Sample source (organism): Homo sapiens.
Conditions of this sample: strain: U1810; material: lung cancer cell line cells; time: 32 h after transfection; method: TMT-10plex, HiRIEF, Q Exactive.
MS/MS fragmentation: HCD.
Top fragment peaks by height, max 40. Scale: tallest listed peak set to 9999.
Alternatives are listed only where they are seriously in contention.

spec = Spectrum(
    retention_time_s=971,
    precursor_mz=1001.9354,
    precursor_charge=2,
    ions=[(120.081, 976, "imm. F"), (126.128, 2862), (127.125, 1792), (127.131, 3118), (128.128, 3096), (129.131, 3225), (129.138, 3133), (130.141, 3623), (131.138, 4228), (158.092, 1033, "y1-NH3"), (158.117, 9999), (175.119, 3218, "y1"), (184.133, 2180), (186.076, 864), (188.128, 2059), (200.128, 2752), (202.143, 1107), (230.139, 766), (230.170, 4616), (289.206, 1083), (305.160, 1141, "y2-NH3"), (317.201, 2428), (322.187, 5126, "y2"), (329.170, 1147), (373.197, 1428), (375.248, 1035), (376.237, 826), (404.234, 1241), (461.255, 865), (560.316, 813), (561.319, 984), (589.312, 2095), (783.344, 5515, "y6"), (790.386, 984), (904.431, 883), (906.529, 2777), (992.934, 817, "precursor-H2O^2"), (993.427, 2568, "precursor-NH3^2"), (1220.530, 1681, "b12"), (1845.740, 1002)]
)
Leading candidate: TKSSGQSNNNSDTC[Carbamidomethyl]AEFR (60%)
Neutral mass: 2001.856 Da